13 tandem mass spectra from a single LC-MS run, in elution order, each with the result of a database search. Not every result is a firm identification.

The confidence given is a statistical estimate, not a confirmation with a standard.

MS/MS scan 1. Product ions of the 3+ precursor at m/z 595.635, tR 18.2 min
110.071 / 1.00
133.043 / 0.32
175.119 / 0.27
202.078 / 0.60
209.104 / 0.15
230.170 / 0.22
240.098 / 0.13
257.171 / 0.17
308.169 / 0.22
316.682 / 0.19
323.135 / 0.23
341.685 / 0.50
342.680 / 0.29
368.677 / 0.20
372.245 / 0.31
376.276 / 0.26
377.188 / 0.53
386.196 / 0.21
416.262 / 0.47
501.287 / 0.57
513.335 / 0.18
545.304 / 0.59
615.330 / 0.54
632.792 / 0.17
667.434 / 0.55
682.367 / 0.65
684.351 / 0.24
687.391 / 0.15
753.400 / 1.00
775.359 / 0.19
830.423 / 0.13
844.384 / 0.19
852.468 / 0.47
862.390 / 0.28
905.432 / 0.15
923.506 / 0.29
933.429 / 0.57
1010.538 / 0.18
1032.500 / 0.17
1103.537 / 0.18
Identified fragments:
753.40 → y(7)
110.07 → immonium H
682.37 → y(6)
545.30 → y(5)
501.29 → b(3)
933.43 → b(7)
615.33 → b(4)
341.69 → y(6)^2
416.26 → y(4)
852.47 → y(8)
133.04 → immonium C(cam)
372.25 → b(2)
923.51 → y(9)
862.39 → b(6)
175.12 → y(1)
230.17 → intact tag
775.36 → b(5)
844.38 → b(6)-H2O
1103.54 → b(9)
1010.54 → y(10)
1032.50 → b(8)
209.10 → int. AH
905.43 → a(7)
Likeliest peptide: [TMT6plex]-AAENC[Carbamidomethyl]SAVAHEAGLR
Confidence in the match: very strong
Other possibilities: none
Modified residues: a TMT 6/10/11-plex tag on the N-terminus and carbamidomethylation on C5 | Chemical formula: C70[13C]4H122N23[15N]O25S | Calculated monoisotopic mass: 1783.8838 Da | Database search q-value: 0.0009 | Order not shown by the fragments: A1-A2, A12-L14

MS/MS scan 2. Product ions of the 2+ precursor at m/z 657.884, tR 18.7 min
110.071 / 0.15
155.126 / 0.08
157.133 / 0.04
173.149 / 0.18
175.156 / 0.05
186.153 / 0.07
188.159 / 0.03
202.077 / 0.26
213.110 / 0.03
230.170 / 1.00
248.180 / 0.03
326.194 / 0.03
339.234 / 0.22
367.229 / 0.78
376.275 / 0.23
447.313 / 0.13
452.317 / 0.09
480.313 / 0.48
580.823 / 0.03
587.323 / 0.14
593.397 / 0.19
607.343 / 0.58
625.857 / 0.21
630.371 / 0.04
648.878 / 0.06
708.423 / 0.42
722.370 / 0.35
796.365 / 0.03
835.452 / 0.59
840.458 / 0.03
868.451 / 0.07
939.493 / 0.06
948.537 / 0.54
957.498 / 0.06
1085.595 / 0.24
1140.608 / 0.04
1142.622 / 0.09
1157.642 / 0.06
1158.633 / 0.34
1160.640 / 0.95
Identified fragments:
230.17 → intact tag
367.23 → b(1)
835.45 → y(5)
607.34 → y(3)
948.54 → y(6)
480.31 → b(2)
708.42 → b(4)
722.37 → y(4)
376.28 → y(1)
339.23 → a(1)
593.40 → b(3)
110.07 → immonium H
447.31 → y(2)
452.32 → a(2)
868.45 → b(5)
939.49 → b(6)
648.88 → parent-H2O^2
840.46 → a(5)
Likeliest peptide: [TMT6plex]-HIIDC[Carbamidomethyl]AK[TMT6plex]
Confidence in the match: very strong
Other possibilities: none
Modified residues: a TMT 6/10/11-plex tag on the N-terminus, carbamidomethylation on C5 and a TMT 6/10/11-plex tag on K7 | Chemical formula: C52[13C]8H101N13[15N]2O15S | Calculated monoisotopic mass: 1313.7531 Da | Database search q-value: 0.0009 | Order not shown by the fragments: none

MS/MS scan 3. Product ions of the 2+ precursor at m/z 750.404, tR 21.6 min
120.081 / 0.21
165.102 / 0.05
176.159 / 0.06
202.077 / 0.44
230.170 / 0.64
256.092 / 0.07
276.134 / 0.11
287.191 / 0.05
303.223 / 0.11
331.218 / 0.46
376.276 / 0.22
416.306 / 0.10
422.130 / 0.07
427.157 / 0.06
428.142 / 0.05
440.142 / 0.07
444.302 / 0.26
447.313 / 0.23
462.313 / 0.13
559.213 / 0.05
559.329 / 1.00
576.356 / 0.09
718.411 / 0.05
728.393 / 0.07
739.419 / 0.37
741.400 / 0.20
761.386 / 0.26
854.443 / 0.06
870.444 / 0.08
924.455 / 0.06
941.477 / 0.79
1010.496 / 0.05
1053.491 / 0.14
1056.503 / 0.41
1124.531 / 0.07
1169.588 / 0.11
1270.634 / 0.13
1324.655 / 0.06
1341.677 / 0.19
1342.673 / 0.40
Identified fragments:
559.33 → b(3)
941.48 → y(6)
230.17 → intact tag
331.22 → b(1)
1056.50 → y(7)
739.42 → y(4)
761.39 → b(5)
444.30 → b(2)
447.31 → y(2)
376.28 → y(1)
741.40 → parent-H2O^2
1053.49 → b(7)
1169.59 → y(8)
303.22 → a(1)
416.31 → a(2)
576.36 → y(3)
1124.53 → b(8)
854.44 → y(5)
924.46 → b(6)
Likeliest peptide: [TMT6plex]-TIN[Deamidated]SDYEAK[TMT6plex]
Confidence in the match: very strong
Other possibilities: none
Modified residues: a TMT 6/10/11-plex tag on the N-terminus, deamidation on N3 and a TMT 6/10/11-plex tag on K9 | Chemical formula: C60[13C]8H108N12[15N]2O23 | Calculated monoisotopic mass: 1498.7921 Da | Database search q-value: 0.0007 | Order not shown by the fragments: none

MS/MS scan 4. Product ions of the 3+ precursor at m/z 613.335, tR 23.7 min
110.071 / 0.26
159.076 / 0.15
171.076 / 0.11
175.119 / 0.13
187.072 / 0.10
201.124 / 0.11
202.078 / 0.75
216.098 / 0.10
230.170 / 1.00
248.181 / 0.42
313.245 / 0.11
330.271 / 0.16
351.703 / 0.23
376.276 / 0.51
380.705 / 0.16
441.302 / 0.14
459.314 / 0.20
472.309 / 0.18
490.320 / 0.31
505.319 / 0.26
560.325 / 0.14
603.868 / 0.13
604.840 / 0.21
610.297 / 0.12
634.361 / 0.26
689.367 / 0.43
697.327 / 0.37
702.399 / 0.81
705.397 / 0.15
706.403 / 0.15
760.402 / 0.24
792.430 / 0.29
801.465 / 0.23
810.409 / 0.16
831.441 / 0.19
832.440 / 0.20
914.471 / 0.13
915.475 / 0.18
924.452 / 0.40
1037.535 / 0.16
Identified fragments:
230.17 → intact tag
702.40 → b(4)
924.45 → y(8)
697.33 → y(6)
801.47 → b(5)
351.70 → b(4)^2
459.31 → b(2)
832.44 → b(13)^2
330.27 → a(1)
810.41 → y(7)
1037.54 → y(9)
441.30 → b(2)-H2O
175.12 → y(1)
610.30 → y(5)
Likeliest peptide: K[TMT6plex]TQDVINISTNYGR
Confidence in the match: weak
Other possibilities: K[TMT6plex]TQDVINLSTNYGR (weak); [TMT6plex]-KTQDVINISTNYGR (very weak)

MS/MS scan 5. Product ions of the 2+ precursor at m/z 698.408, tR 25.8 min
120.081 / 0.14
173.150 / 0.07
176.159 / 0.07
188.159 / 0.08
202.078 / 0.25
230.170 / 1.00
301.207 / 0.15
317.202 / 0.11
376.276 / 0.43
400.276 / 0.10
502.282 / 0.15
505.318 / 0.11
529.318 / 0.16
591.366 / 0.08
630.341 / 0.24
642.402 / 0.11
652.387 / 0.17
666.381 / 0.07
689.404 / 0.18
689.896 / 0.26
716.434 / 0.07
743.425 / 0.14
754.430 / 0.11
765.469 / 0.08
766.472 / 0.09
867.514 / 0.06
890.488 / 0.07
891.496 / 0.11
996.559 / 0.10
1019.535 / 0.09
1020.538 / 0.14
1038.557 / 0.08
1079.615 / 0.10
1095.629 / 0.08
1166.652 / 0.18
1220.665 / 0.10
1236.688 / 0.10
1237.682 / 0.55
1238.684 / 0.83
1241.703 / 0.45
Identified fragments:
230.17 → intact tag
376.28 → y(1)
630.34 → b(4)
652.39 → y(3)
502.28 → b(3)
120.08 → immonium F
743.43 → b(5)
1020.54 → b(7) 13C
505.32 → y(2)
891.50 → b(6) 13C
317.20 → b(1)
766.47 → y(4) 13C
1019.54 → b(7)
765.47 → y(4)
890.49 → b(6)
Likeliest peptide: [TMT6plex]-SGQQIFEK[TMT6plex] picked at isotope +1
Confidence in the match: very strong
Other possibilities: none
Modified residues: a TMT 6/10/11-plex tag on the N-terminus and a TMT 6/10/11-plex tag on K8 | Chemical formula: C57[13C]8H105N13[15N]2O18 | Calculated monoisotopic mass: 1393.7971 Da | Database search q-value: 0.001 | Order not shown by the fragments: G2-Q3

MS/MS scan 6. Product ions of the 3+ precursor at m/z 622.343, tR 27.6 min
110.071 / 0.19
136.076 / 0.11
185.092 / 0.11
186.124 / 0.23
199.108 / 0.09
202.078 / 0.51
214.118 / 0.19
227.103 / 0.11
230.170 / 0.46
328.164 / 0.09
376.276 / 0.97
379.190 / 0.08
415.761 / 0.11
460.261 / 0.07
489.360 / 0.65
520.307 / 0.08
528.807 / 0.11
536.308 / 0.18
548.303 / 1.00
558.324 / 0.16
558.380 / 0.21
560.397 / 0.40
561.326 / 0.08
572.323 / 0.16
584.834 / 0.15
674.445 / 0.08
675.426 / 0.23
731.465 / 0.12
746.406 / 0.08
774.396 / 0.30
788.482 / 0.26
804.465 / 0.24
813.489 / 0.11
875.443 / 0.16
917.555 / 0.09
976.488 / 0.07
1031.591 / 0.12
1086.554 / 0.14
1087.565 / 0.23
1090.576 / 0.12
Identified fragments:
548.30 → b(3)
376.28 → y(1)
489.36 → y(2)
230.17 → intact tag
560.40 → y(3)
774.40 → b(5)
788.48 → y(6)
875.44 → b(6)
731.47 → y(5)
227.10 → int. PE
199.11 → int. PE-CO
520.31 → a(3)
674.45 → y(4)
746.41 → a(5)
976.49 → b(7)
Likeliest peptide: [TMT6plex]-FGNPETTTGGNALK[TMT6plex]
Confidence in the match: very strong
Other possibilities: none
Modified residues: a TMT 6/10/11-plex tag on the N-terminus and a TMT 6/10/11-plex tag on K14 | Chemical formula: C76[13C]8H135N19[15N]2O26 | Calculated monoisotopic mass: 1864.0096 Da | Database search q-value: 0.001 | Order not shown by the fragments: F1-N3, P4-E5

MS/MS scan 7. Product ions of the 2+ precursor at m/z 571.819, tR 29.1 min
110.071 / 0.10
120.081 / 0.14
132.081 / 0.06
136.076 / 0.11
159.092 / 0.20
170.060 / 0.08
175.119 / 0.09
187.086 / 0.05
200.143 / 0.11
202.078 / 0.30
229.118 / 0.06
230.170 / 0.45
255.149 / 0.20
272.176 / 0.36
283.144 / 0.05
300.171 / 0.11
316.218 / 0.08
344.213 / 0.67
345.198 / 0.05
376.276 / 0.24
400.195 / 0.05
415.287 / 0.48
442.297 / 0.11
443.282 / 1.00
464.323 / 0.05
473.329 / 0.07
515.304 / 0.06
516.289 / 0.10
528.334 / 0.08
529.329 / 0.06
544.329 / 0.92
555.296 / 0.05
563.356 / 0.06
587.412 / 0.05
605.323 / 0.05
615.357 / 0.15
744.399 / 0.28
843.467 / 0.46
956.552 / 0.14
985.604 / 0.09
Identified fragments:
843.47 → y(7)
272.18 → a(2)
744.40 → y(6)
159.09 → immonium W
615.36 → y(5)
956.55 → y(8)
300.17 → b(2)
516.29 → y(4)
175.12 → y(1)
400.20 → y(3)-NH3
Likeliest peptide: WLVEVVNQR
Confidence in the match: very strong
Other possibilities: none
Modified residues: none | Chemical formula: C52H83N15O14 | Calculated monoisotopic mass: 1141.6244 Da | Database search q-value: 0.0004 | Order not shown by the fragments: V6-Q8

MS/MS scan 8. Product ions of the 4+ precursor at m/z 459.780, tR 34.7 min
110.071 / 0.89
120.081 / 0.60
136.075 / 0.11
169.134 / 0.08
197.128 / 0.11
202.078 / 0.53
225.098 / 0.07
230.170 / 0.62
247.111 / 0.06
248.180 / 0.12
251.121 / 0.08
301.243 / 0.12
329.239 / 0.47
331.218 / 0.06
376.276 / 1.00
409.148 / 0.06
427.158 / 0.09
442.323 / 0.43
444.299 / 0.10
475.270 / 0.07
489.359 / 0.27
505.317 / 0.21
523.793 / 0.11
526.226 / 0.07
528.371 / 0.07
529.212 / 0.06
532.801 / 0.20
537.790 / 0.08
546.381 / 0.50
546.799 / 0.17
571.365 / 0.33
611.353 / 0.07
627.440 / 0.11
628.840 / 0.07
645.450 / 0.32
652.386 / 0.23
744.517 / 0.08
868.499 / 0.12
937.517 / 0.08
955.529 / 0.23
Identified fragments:
376.28 → y(1)
110.07 → immonium H
230.17 → intact tag
546.38 → y(3)
329.24 → b(1)
442.32 → b(2)
571.37 → b(3)
645.45 → y(4)
489.36 → y(2)
955.53 → b(7)
546.80 → b(8)^2
301.24 → a(1)
868.50 → b(6)
627.44 → y(4)-H2O
744.52 → y(5)
937.52 → b(7)-H2O
537.79 → b(8)-H2O^2
225.10 → int. SH
528.37 → y(3)-H2O
409.15 → int. S[Dehydrated]DSH
Likeliest peptide: [TMT6plex]-VLELS[Dehydrated]DSHVVGLK[TMT6plex]
Confidence in the match: weak
Other possibilities: [TMT6plex]-VLELSDS[Dehydrated]HVVGLK[TMT6plex] (very weak); [TMT6plex]-VLELSD[Dehydrated]SHVVGLK[TMT6plex] (very weak)

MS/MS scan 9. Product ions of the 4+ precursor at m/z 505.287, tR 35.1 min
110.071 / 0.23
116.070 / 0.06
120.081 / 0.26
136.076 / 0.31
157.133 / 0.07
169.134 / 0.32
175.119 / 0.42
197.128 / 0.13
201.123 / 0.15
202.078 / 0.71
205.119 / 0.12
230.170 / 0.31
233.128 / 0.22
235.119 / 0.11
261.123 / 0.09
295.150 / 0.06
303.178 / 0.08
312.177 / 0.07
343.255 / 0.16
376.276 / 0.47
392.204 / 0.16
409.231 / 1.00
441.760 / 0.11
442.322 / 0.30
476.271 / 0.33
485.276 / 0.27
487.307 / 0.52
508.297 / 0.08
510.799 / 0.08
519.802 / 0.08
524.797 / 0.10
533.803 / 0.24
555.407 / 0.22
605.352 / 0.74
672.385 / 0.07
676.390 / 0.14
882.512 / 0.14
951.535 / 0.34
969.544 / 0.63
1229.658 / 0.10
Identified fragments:
409.23 → y(3)
605.35 → y(5)
969.54 → b(7)
175.12 → y(1)
951.54 → b(7)-H2O
169.13 → int. PV-CO
136.08 → immonium Y
230.17 → intact tag
442.32 → b(2)
110.07 → immonium H
233.13 → int. PY-CO
555.41 → b(3)
392.20 → y(3)-NH3
343.26 → b(1)
882.51 → b(6)
676.39 → y(6)
197.13 → int. PV
205.12 → y(3)^2
235.12 → int. PH
1229.66 → b(9)
261.12 → int. PY
508.30 → y(4)
303.18 → y(5)^2
312.18 → y(2)
295.15 → y(2)-NH3
Likeliest peptide: [TMT6plex]-IVLET[Dehydrated]DSPYLAPVPHR
Confidence in the match: weak
Other possibilities: [TMT6plex]-IVLE[Dehydrated]TDSPYLAPVPHR (very weak); [TMT6plex]-IVLETD[Dehydrated]SPYLAPVPHR (very weak)

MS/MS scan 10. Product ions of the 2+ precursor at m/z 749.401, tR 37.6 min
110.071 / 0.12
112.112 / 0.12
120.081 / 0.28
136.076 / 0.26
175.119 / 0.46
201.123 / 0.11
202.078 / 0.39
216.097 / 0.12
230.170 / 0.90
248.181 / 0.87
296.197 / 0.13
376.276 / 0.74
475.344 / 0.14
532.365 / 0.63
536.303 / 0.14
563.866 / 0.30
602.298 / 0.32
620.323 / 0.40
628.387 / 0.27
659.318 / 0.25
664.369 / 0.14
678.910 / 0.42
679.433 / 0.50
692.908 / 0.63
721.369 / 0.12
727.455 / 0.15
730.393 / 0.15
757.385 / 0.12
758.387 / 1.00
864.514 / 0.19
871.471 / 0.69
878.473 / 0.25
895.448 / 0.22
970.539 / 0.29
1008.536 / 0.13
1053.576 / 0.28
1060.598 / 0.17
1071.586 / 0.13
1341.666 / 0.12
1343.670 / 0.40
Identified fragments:
230.17 → intact tag
175.12 → y(1)
620.32 → b(3)
120.08 → immonium F
878.47 → y(7)
895.45 → b(5)
1008.54 → b(6)
Likeliest peptide: [TMT6plex]-FQDFQLLSDR
Confidence in the match: weak
Other possibilities: none

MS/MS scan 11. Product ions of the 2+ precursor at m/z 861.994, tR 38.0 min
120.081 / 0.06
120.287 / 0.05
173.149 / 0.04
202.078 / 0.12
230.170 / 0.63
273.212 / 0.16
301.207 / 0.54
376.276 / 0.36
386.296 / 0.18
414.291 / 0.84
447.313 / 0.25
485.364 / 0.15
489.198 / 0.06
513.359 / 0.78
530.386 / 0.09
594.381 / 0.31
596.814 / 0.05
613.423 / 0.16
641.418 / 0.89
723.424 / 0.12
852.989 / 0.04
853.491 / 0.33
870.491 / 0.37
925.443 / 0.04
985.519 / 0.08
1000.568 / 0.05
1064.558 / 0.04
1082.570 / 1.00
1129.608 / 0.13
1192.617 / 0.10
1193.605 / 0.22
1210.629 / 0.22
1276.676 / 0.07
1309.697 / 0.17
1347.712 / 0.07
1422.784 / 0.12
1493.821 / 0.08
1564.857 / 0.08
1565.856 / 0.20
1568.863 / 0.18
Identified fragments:
1082.57 → y(7)
641.42 → b(4)
414.29 → b(2)
513.36 → b(3)
230.17 → intact tag
301.21 → b(1)
870.49 → y(5)
376.28 → y(1)
853.49 → b(6)
594.38 → y(3)
447.31 → y(2)
1193.61 → y(8)-NH3
1210.63 → y(8)
386.30 → a(2)
1309.70 → y(9)
273.21 → a(1)
613.42 → a(4)
485.36 → a(3)
1129.61 → b(8)
723.42 → y(4)
1422.78 → y(10)
1192.62 → y(8)-H2O
985.52 → y(6)
1347.71 → b(10)
1276.68 → b(9)
489.20 → int. PDFE
120.08 → immonium F
1000.57 → b(7)
596.81 → y(8)-H2O^2
852.99 → parent-H2O^2
1064.56 → y(7)-H2O
Likeliest peptide: [TMT6plex]-ALVQPDFEFAK[TMT6plex]
Confidence in the match: very strong
Other possibilities: none
Modified residues: a TMT 6/10/11-plex tag on the N-terminus and a TMT 6/10/11-plex tag on K11 | Chemical formula: C76[13C]8H129N15[15N]2O21 | Calculated monoisotopic mass: 1721.9758 Da | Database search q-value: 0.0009 | Order not shown by the fragments: none

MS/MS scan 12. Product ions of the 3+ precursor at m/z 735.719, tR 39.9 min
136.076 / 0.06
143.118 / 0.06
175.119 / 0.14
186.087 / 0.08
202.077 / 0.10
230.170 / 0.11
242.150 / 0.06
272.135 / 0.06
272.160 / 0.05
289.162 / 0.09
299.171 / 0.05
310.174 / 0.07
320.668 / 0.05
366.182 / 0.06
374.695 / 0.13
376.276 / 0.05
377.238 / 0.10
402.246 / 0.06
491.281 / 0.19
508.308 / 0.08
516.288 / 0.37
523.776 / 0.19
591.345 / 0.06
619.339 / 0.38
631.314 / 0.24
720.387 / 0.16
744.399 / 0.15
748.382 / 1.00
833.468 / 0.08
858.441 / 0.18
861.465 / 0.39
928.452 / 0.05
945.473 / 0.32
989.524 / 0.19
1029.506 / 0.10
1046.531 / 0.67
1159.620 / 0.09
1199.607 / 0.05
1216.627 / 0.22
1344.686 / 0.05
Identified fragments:
748.38 → b(4)
861.47 → b(5)
619.34 → b(3)
516.29 → y(4)
945.47 → y(8)
631.31 → y(5)
1216.63 → y(11)
989.52 → b(6)
491.28 → b(2)
858.44 → y(7)
720.39 → y(13)-H2O^2
744.40 → y(6)
175.12 → y(1)
230.17 → intact tag
377.24 → b(1)
1159.62 → b(8)
289.16 → y(2)
833.47 → a(5)
186.09 → int. QG
591.35 → a(3)
272.14 → y(2)-NH3
242.15 → int. LQ
402.25 → y(3)
1344.69 → y(12)
299.17 → int. LQG
928.45 → y(8)-NH3
1199.61 → y(11)-NH3
272.16 → int. GLT
Likeliest peptide: [TMT6plex]-FNQELQGLTSNLN[Deamidated]NLNR
Confidence in the match: very strong
Other possibilities: none
Modified residues: a TMT 6/10/11-plex tag on the N-terminus and deamidation on N13 | Chemical formula: C91[13C]4H154N27[15N]O32 | Calculated monoisotopic mass: 2204.1388 Da | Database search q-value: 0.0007 | Order not shown by the fragments: G7-L8

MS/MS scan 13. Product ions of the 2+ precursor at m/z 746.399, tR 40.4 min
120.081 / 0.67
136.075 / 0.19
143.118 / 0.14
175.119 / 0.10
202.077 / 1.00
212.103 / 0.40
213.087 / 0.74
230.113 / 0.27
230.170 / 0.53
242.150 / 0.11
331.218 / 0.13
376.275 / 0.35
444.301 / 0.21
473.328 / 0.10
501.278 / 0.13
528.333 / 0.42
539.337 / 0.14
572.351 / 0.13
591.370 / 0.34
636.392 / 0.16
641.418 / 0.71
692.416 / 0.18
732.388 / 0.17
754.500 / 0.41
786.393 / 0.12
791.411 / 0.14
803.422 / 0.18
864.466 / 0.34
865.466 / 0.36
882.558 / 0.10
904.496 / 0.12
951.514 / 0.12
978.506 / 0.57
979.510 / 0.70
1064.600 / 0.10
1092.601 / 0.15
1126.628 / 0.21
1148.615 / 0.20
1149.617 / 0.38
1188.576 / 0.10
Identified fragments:
641.42 → b(4)
120.08 → immonium F
230.17 → intact tag
528.33 → b(3)
754.50 → b(5)
1126.63 → b(8)
882.56 → b(6)
Likeliest peptide: [TMT6plex]-VAQIIQEDFAE
Confidence in the match: very strong
Other possibilities: none
Modified residues: a TMT 6/10/11-plex tag on the N-terminus | Chemical formula: C64[13C]4H107N14[15N]O22 | Calculated monoisotopic mass: 1490.7820 Da | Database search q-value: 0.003 | Order not shown by the fragments: V1-Q3, E7-D8, F9-E11

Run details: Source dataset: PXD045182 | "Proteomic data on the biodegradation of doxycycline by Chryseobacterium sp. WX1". organism=Chryseobacterium sp. P567. Experimental condition: strain: WX1; material: cells; time: 24 h; medium: doxycycline degradation medium. Enzyme used for proteolysis: trypsin. The instrument was Orbitrap Exploris 480, and the fragmentation method was HCD.